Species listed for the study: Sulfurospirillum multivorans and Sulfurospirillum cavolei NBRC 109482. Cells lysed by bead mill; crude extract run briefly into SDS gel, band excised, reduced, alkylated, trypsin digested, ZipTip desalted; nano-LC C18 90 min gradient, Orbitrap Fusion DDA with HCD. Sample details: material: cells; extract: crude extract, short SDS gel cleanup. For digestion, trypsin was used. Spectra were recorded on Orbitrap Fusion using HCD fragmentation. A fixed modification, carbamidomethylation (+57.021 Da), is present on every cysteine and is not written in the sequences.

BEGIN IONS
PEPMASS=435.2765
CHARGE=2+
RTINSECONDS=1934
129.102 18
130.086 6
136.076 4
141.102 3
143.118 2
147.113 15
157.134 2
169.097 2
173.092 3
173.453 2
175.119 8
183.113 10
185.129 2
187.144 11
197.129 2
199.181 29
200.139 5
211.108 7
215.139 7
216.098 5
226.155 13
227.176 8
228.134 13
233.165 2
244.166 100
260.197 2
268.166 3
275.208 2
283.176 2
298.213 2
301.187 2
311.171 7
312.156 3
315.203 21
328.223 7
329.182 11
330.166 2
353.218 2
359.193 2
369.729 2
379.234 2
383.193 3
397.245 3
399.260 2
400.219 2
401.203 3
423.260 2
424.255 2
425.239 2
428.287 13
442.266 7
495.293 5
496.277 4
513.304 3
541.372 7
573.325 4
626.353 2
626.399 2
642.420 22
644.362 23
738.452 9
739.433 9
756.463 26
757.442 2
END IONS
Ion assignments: 244.166 = y2 | 756.463 = y7 | 642.420 = y6 | 315.203 = y3 | 129.102 = y1-18 | 147.113 = y1 | 428.287 = y4 | 226.155 = y2-18 | 228.134 = b2 | 187.144 = int. TL-28 | 329.182 = b3 | 739.433 = y7-17 | 738.452 = y7-18 | 211.108 = b2-17 | 215.139 = int. TL | 541.372 = y5 | 311.171 = b3-18 | 442.266 = b4 | 328.223 = int. TLL | 130.086 = y1-17 | 216.098 = int. NT | 200.139 = a2 | 312.156 = b3-17 | 141.102 = int. AP-28 | 425.239 = b4-17 | 301.187 = a3 | 424.255 = b4-18 | 369.729 = y7-18^2+ | 197.129 = int. TL-18 | 169.097 = int. AP | 157.134 = int. LA-28 | 185.129 = int. LA
Sequence: INTLLAPK, very high, 99%
Modified residues: none | Elemental formula: C40H72N10O11 | Mass error: +0.3 ppm | Bond coverage: 7 of 7 | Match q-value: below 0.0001 | Protein: Tetraacyldisaccharide 4'-kinase (lpxK, A0AA86AM37) | Organism: Sulfurospirillum multivorans | Neutral mass: 868.538 Da | Stretches of unproven order: none
Apparently also in the isolation window: IIATLDPK, charge 2, m/z 435.77; its peaks: 227.176 = b2 | 298.213 = b3 | 359.193 = y3 | 399.260 = b4 | 573.325 = y5 | 644.362 = y6 | 757.442 = y7